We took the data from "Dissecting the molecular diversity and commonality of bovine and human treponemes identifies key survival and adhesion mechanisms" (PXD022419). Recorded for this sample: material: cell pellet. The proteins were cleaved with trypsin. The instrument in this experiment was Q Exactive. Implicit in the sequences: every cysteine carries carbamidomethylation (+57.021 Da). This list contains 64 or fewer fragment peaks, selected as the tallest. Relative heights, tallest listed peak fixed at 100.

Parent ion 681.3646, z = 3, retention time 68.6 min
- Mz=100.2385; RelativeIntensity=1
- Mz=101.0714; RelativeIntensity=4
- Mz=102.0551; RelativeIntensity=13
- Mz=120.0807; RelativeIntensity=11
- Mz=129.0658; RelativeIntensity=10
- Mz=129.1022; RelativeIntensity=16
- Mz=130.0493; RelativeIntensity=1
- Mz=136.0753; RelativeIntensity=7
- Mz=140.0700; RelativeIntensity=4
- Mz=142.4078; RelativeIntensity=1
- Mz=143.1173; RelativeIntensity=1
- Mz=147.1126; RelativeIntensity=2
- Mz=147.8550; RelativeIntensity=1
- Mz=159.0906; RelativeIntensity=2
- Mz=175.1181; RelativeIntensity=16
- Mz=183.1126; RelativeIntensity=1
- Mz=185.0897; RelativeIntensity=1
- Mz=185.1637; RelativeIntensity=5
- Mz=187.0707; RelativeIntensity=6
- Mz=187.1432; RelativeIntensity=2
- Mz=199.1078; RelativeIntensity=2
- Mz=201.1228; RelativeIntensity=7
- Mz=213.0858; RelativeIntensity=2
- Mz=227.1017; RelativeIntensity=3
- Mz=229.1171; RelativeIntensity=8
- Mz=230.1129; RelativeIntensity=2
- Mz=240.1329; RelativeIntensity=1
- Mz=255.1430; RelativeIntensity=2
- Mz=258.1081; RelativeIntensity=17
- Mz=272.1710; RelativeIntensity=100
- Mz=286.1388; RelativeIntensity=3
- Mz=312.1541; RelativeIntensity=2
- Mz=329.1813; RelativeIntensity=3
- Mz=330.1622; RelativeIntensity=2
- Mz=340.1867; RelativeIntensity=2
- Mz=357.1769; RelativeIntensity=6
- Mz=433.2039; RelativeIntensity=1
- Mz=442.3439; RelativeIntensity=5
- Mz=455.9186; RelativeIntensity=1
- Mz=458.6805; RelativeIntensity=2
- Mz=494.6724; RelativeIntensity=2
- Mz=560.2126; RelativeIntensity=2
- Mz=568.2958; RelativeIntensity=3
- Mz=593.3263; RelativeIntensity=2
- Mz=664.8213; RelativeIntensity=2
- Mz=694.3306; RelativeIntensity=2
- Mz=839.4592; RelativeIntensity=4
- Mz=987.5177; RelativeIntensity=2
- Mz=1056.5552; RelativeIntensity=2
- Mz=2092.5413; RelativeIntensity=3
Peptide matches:
#1 AGEVVETLKEFPELIDPR 90%
Modified residues: none; Formula: C92H148N22O30; Calculated monoisotopic mass: 2041.0732 Da; Matched intensity: 76%; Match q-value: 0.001; Protein match: V-type ATP synthase alpha chain (atpA, A0AA87NS60); Residues: 270-287; Stretches of unproven order: A1-G2, V5-E10, P12-D16
Labelled peaks:
101.0714	a2
102.0551	imm(E)
120.0807	imm(F)
129.0658	b2
175.1181	y1
185.0897	int(DP-CO)
187.0707	int(GE)
199.1078	int(PE-CO)
201.1228	int(EV-CO)
213.0858	int(DP)
227.1017	int(PE)
229.1171	int(EV)
230.1129	a3
255.1430	y2-NH3
258.1081	b3
272.1710	y2
286.1388	int(GEV)
329.1813	a4
340.1867	int(PEL)
357.1769	b4
568.2958	int(PELID)
839.4592	y7
1056.5552	b10